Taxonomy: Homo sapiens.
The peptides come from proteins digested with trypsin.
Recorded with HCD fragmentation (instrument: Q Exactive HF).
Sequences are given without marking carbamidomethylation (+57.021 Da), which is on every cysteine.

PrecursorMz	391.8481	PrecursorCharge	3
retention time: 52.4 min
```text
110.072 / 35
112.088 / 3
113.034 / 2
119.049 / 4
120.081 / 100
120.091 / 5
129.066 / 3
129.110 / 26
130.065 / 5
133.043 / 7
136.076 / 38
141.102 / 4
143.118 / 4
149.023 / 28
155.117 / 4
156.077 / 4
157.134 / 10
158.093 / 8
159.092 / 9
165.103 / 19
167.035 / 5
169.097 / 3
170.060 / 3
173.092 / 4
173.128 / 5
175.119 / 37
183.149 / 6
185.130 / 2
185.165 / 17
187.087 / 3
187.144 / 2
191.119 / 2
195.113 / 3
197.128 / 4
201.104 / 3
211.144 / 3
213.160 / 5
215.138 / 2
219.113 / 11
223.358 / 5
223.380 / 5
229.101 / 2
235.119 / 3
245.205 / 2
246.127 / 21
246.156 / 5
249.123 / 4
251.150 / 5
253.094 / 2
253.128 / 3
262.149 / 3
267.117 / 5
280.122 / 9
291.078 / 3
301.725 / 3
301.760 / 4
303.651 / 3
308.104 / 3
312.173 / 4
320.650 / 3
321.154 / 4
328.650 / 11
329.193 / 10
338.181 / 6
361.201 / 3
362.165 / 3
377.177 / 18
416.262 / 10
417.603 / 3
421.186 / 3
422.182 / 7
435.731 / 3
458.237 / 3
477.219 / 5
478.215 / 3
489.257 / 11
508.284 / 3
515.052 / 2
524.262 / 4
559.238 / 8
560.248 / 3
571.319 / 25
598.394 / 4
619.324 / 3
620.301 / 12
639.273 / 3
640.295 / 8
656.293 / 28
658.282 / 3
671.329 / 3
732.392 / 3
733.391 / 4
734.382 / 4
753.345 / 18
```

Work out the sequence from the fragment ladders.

The precursor sits at m/z 391.8481 with charge 3+, so the neutral mass is 1172.522 Da.

Reading the y ions from the C-terminus, with water plus a proton (19.018) as the start:
y1 175.119: +156.101 = R
y2 262.149: +87.030 = S
y3 422.182: +160.033 = C(+57.02)
y4 559.238: +137.056 = H
y5 656.293: +97.055 = P
y6 753.345: +97.052 = P
Subtracting the last y ion from MH+: 420.18 = a gap, not read here

b series, reading in from the N-terminus, initial value a proton (1.007):
b2 308.104: +307.097 = a gap (could be C(+57.02) + F, in either order)
b3 421.186: +113.082 = L/I

The steps fix [307.097]LPPHCSR, where a mass stands for residues that they leave open. Leu and Ile weigh the same, so both are written L.

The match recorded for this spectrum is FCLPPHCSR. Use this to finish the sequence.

307.097 = FC(+57.02) (calculated 307.099)
Its calculated mass is 1172.522 Da, and the precursor gives 1172.522.

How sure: 0.99
Labelled peaks:
110.07  imm H
112.09  imm R-NH3
120.08  imm F
133.04  imm C(cam)
158.09  y_1-NH3
175.12  y_1
262.15  y_2
280.12  y_4^2
308.10  b_2
328.65  y_5^2
377.18  y_6^2
421.19  b_3
422.18  y_3
559.24  y_4
639.27  y_5-NH3
656.29  y_5
753.35  y_6